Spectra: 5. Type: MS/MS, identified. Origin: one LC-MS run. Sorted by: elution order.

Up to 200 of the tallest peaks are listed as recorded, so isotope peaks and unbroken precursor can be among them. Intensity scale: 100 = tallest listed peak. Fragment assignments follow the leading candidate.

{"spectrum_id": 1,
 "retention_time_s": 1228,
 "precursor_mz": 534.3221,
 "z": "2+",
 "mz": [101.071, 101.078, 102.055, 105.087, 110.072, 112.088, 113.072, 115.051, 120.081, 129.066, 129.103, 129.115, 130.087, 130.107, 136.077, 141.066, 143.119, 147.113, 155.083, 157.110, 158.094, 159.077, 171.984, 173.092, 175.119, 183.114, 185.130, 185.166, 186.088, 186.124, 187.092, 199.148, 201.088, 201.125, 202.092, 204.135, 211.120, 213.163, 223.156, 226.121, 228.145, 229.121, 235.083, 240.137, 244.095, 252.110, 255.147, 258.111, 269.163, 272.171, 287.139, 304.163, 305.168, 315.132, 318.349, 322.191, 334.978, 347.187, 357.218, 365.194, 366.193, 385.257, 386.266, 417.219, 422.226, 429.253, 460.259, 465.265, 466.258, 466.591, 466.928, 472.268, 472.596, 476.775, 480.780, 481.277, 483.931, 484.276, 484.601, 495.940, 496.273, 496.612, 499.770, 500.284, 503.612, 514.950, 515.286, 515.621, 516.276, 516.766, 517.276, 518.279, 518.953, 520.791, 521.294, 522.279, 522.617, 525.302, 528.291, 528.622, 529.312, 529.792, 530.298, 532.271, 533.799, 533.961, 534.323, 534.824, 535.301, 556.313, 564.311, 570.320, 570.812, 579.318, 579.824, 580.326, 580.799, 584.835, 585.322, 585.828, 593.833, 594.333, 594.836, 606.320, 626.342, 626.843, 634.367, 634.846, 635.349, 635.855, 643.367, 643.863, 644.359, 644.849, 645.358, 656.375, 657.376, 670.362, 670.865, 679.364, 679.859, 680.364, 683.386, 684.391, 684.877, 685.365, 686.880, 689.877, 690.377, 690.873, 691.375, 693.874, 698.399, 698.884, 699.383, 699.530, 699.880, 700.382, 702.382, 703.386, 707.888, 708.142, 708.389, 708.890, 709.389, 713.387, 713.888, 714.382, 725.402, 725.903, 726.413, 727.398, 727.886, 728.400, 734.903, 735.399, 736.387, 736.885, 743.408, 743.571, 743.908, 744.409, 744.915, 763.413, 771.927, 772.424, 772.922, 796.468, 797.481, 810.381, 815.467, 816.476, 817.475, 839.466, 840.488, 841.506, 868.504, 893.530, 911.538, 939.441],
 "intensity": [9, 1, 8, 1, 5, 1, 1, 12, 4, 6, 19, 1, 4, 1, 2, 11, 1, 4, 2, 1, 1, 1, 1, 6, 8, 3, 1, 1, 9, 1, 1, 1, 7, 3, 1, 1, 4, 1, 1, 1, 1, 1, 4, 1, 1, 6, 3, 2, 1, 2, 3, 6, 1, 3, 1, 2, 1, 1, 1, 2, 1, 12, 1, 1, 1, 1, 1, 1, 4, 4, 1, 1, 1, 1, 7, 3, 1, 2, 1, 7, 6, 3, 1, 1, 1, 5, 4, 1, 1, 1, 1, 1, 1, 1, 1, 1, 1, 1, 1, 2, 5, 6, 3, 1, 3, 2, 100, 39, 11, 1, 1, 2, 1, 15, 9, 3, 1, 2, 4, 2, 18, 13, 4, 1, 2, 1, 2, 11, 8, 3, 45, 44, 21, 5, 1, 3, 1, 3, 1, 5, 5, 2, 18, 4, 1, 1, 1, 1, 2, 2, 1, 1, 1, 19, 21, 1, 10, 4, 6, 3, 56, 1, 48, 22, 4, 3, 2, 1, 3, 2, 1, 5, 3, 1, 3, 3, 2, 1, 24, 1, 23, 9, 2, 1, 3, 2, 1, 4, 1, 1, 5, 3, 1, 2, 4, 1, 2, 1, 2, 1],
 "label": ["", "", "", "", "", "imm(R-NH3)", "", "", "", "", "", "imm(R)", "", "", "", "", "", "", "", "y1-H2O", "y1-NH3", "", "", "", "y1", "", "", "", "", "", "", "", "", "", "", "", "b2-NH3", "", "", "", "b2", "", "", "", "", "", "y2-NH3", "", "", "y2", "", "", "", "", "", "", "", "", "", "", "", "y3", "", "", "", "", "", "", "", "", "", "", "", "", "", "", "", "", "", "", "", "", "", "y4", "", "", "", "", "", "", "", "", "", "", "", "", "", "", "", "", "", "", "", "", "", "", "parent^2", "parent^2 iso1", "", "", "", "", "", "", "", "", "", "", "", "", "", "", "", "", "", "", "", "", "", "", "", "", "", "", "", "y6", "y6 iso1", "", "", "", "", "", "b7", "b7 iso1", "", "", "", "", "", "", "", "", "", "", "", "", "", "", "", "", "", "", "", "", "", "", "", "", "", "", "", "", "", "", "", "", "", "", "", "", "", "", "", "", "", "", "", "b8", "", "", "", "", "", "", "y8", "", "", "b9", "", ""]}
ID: ARIAGVDLPR, very likely, 90%
Explained intensity: 20%
Backbone bonds with an ion: 6 of 9

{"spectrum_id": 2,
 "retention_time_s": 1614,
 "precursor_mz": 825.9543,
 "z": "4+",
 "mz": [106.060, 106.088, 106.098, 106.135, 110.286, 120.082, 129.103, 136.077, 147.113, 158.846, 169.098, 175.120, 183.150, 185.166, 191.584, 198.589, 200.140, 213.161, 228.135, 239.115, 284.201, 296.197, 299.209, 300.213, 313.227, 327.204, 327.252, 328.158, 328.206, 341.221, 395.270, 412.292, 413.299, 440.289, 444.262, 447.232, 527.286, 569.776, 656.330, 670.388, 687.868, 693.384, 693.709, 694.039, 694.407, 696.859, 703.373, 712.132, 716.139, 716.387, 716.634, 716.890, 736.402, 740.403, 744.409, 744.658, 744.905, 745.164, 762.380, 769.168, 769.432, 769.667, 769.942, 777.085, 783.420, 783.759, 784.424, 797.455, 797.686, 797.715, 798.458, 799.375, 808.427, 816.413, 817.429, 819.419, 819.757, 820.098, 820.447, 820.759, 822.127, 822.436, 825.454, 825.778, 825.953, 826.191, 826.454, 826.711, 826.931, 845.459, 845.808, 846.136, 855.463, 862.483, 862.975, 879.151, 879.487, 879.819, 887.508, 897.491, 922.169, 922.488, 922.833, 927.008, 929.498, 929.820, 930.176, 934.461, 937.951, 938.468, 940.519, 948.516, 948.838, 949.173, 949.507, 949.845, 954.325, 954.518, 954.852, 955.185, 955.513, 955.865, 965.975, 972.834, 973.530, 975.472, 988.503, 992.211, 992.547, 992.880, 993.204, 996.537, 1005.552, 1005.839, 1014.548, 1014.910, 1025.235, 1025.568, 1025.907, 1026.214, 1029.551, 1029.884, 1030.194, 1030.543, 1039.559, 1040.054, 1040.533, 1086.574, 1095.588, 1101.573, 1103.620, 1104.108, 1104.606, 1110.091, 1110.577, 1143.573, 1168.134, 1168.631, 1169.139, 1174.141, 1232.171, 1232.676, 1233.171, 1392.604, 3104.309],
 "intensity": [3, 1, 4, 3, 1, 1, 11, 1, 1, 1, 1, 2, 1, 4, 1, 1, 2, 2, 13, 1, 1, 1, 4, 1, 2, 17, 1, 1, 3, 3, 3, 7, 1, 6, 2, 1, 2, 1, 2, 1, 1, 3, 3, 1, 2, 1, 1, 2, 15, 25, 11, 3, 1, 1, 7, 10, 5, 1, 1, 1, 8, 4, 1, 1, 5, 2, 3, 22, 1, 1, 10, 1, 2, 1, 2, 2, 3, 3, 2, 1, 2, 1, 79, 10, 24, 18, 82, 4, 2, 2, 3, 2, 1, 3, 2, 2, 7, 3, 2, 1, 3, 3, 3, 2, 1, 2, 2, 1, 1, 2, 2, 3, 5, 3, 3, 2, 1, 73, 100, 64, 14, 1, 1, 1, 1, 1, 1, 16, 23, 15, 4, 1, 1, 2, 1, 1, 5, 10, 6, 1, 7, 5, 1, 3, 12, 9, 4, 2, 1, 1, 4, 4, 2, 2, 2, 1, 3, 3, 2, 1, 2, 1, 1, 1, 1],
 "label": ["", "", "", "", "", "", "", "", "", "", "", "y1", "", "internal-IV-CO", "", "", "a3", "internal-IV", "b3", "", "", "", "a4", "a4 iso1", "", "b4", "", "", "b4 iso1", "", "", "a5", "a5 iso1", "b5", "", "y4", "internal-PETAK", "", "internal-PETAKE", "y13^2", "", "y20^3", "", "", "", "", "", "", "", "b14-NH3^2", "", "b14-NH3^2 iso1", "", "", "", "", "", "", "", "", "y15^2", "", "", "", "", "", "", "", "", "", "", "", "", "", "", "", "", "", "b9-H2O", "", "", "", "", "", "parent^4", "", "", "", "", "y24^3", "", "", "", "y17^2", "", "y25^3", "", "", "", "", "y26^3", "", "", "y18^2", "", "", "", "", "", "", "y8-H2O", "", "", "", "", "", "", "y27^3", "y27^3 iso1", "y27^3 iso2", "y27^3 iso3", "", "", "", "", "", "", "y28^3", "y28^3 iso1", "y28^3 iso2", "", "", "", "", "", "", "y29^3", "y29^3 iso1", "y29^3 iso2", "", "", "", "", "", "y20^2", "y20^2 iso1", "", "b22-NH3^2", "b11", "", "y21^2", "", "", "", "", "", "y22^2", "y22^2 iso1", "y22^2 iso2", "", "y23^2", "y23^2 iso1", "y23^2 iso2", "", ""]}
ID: GGIVLPETAKEKPQEGEVVAVGPGRLLENGTR, very likely, 90%
Explained intensity: 52%
Backbone bonds with an ion: 16 of 31
Source protein: Co-chaperonin GroES (groES, A0A1M6E6F8)

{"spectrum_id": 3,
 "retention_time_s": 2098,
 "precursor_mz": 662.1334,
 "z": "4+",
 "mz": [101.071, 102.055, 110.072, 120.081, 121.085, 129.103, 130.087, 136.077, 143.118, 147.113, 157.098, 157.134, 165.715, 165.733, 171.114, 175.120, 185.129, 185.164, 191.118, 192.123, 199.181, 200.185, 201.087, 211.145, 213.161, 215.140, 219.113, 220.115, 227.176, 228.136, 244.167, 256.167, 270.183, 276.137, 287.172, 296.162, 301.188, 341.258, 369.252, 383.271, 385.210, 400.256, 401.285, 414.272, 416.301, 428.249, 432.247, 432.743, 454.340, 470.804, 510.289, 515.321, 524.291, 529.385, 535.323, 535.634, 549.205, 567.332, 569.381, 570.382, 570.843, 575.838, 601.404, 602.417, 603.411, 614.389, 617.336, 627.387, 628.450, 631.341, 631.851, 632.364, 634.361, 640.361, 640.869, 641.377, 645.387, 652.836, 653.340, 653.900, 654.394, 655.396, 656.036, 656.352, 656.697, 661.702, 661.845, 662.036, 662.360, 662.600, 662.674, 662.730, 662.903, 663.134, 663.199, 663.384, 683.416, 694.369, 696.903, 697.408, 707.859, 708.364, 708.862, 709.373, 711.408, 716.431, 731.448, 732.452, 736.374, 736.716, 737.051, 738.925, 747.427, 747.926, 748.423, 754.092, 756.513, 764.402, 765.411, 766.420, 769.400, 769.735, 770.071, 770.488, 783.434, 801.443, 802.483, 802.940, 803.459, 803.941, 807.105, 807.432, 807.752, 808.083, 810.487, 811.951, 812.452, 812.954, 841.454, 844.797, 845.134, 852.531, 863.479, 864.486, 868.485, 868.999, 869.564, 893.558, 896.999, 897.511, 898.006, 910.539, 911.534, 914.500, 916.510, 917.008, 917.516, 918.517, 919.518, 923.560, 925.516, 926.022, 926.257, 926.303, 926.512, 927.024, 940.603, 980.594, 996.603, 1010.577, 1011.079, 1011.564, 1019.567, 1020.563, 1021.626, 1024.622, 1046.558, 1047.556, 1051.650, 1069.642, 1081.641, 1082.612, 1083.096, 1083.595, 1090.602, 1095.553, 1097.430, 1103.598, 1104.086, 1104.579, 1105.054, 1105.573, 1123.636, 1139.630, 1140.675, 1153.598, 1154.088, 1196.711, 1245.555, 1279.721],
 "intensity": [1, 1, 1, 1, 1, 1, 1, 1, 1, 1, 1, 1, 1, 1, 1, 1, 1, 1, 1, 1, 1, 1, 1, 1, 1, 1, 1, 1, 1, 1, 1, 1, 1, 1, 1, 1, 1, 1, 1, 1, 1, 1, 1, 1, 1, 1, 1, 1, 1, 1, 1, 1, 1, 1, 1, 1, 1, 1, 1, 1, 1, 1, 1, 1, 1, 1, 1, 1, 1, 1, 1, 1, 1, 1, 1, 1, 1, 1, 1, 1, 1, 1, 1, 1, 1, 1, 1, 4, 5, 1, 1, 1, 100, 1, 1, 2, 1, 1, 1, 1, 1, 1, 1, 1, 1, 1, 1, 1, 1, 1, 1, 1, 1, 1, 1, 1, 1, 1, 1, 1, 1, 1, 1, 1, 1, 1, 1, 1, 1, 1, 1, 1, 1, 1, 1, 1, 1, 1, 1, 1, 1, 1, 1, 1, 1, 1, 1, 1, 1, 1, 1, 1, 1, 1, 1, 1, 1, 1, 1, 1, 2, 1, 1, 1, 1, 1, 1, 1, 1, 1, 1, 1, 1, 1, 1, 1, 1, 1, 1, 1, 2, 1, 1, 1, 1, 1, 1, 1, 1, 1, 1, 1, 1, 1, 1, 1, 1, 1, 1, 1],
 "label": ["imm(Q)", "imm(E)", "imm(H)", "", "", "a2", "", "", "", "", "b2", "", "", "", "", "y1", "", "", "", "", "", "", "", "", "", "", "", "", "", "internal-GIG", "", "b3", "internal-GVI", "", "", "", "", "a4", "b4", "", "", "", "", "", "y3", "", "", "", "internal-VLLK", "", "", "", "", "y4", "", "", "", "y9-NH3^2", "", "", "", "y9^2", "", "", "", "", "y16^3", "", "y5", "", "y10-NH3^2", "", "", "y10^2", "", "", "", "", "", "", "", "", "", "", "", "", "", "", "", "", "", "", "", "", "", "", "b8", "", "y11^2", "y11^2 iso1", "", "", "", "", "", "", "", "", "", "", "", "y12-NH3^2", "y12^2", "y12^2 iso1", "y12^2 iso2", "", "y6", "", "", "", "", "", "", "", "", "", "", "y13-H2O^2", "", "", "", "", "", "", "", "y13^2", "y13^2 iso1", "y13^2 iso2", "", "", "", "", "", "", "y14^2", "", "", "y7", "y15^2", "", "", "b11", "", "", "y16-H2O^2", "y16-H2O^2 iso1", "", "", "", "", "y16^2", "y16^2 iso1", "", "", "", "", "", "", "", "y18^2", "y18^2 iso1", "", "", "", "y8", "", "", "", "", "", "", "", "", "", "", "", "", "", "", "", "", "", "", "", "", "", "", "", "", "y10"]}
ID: VGVILGSGIGGIETLEEQHQVLLKR, near certain, 99%
Explained intensity: 9%
Backbone bonds with an ion: 20 of 24
Source protein: 3-oxoacyl-[acyl-carrier-protein] synthase 2 (SAMN02745219_01232, A0A1M6EKQ5)

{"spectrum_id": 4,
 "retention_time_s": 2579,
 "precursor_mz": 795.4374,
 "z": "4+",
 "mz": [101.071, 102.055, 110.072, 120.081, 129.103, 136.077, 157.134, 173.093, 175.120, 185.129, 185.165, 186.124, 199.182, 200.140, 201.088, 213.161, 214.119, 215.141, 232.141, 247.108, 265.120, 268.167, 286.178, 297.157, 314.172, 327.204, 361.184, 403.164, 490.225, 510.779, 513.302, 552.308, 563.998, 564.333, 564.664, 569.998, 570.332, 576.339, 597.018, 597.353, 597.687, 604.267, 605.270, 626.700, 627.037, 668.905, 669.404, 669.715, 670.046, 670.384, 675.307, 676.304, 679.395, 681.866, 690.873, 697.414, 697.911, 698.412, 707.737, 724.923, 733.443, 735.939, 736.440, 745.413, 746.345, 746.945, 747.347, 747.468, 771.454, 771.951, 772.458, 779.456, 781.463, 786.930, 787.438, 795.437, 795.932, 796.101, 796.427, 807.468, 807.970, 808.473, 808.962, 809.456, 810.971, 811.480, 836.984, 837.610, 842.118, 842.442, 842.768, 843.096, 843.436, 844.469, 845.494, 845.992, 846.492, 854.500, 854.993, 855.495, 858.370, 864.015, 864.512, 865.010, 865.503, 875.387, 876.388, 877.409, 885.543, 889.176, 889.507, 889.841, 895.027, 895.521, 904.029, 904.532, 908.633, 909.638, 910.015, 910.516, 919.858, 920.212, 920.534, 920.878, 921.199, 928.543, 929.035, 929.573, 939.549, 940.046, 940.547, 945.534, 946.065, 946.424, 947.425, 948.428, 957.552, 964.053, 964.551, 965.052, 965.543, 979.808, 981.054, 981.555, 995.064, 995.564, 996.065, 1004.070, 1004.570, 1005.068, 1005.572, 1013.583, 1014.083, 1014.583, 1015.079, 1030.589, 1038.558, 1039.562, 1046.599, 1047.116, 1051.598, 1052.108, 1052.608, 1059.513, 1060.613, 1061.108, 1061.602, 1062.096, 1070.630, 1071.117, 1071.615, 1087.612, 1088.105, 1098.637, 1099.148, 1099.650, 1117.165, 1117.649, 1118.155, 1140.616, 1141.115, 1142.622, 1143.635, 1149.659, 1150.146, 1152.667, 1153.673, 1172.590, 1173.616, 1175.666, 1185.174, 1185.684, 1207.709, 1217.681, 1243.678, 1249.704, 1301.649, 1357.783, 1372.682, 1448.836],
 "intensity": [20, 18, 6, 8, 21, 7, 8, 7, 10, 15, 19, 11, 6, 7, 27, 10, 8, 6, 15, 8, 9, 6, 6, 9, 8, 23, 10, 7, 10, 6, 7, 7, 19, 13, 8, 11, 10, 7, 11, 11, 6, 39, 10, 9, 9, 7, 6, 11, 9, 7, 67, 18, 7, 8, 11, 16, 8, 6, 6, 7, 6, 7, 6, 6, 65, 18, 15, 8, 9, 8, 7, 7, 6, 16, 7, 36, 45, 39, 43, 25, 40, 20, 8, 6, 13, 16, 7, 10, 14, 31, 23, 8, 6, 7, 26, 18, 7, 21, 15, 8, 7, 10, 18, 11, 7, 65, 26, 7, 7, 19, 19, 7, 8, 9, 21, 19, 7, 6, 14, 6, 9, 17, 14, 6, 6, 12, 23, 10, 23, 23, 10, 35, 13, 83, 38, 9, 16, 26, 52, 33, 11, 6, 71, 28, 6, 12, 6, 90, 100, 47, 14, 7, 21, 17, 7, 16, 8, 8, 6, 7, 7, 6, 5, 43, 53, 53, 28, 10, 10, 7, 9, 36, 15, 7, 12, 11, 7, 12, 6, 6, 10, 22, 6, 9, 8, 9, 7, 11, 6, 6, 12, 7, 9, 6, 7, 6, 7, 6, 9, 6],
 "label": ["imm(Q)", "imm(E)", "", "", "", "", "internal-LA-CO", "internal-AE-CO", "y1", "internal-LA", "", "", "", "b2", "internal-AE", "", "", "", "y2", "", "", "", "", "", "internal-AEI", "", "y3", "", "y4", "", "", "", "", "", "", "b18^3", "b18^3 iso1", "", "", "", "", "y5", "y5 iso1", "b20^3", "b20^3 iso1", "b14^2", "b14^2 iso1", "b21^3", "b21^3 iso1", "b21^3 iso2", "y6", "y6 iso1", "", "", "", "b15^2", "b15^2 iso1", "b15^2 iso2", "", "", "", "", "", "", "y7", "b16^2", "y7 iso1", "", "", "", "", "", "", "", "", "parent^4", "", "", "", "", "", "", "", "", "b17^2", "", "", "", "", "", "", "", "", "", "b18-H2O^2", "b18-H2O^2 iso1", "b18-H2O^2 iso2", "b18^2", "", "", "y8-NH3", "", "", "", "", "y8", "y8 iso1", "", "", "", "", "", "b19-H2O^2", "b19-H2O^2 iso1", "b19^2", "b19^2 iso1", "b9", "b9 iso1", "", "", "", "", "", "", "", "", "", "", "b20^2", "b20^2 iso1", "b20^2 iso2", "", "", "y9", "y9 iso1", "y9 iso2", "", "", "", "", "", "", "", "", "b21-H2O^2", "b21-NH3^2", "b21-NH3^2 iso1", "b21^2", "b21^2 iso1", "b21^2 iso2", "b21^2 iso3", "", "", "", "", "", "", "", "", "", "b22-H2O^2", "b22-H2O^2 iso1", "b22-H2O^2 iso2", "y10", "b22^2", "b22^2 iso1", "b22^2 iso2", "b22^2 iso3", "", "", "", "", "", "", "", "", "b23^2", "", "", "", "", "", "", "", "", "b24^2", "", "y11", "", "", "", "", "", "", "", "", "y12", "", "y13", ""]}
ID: AKAVKILLAGEGGQGVQSVAEIIAEAANEEGR, near certain, 99%
Explained intensity: 48%
Backbone bonds with an ion: 20 of 31
Source protein: 2-oxoglutarate ferredoxin oxidoreductase subunit gamma (SAMN02745219_02102, A0A1M6HU81)
Apparently also in the isolation window: LVNVAAEQLGALHILVNNAGITR (3+), giving 213.16 -> b2, 327.20 -> b3, 844.47 -> y8, 957.55 -> y9, 1070.63 -> y10, 1448.84 -> y14

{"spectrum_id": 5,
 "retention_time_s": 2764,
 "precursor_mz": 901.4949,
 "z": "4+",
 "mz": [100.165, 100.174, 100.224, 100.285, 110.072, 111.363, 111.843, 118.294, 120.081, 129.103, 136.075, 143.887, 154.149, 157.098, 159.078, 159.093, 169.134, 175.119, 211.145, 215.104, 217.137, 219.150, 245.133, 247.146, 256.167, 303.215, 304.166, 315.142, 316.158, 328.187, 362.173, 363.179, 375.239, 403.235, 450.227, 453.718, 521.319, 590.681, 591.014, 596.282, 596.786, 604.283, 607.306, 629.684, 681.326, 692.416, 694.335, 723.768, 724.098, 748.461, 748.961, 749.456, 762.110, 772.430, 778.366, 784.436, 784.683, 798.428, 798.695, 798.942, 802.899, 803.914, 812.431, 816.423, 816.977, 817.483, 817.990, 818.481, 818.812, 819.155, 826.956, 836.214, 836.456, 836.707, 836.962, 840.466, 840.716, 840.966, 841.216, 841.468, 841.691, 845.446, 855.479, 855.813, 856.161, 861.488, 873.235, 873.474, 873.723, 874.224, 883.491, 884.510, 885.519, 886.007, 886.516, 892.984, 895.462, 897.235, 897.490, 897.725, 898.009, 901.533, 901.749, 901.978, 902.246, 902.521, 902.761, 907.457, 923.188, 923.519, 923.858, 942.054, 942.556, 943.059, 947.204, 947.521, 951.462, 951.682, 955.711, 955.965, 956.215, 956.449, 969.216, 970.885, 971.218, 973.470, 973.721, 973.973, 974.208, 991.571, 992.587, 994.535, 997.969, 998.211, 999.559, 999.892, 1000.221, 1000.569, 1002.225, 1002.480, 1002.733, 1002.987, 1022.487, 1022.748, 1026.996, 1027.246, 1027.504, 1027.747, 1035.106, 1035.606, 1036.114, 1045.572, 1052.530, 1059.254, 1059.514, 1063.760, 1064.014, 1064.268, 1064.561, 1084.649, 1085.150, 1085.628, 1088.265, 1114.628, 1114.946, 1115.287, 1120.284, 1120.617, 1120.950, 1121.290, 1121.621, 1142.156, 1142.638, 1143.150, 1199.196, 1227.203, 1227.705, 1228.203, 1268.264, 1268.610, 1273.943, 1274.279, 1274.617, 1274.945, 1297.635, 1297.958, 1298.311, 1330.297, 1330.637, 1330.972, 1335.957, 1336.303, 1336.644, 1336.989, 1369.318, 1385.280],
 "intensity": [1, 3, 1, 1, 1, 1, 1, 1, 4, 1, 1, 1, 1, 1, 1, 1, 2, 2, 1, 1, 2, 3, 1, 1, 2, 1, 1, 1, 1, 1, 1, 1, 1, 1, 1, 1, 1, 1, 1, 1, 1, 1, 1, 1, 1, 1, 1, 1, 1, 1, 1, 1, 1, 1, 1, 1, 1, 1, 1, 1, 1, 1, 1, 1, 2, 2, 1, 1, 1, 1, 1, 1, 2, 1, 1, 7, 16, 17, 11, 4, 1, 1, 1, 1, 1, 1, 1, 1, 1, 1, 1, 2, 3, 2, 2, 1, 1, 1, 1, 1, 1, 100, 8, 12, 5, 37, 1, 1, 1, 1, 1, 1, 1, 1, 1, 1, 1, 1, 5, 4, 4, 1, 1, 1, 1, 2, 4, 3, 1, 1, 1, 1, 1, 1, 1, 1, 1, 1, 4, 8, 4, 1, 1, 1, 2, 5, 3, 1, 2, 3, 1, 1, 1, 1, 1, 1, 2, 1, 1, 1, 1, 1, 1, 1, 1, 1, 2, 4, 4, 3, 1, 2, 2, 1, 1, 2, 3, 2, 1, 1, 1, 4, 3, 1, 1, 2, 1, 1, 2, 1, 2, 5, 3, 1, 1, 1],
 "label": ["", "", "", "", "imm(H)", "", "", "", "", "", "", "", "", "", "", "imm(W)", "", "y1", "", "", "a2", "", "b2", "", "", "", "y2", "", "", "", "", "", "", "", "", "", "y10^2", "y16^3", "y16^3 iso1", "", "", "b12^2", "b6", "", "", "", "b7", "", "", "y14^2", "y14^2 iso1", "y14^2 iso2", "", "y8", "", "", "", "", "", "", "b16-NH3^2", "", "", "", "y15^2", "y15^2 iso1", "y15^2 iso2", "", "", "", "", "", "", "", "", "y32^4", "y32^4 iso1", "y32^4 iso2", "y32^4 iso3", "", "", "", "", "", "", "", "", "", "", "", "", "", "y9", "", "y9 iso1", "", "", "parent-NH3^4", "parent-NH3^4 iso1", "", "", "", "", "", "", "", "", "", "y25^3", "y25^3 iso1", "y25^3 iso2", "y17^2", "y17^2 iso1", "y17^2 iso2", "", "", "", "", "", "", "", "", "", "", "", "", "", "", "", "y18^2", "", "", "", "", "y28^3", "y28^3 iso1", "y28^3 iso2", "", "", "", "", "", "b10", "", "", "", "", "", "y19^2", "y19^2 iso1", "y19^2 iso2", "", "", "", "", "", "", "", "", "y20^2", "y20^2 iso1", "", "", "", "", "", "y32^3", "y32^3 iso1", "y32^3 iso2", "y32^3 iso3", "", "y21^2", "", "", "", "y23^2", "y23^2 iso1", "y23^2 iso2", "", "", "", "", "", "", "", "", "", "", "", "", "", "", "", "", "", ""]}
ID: LMPAGHSAAWQGLDVSVLHHLILDRLLGIGGAER, very likely, 90%
Explained intensity: 26%
Backbone bonds with an ion: 20 of 33
Source protein: Uncharacterized conserved protein, DUF1015 family (SAMN02745219_02445, A0A1M6IWM8)

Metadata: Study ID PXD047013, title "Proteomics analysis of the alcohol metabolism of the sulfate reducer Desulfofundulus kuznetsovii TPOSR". The specimen is from Desulfofundulus sp. TPOSR. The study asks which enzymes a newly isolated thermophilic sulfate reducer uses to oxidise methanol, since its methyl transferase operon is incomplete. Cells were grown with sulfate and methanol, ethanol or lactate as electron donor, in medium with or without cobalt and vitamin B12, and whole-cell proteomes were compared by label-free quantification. Experimental condition: strain: TPOSR (DSM 110707); genome: GCF_011393055.1; material: cells; treatment: lactate (20 mM) as electron donor; time: mid-exponential phase. The proteins had been digested by trypsin. Setup: Orbitrap Exploris 480, HCD.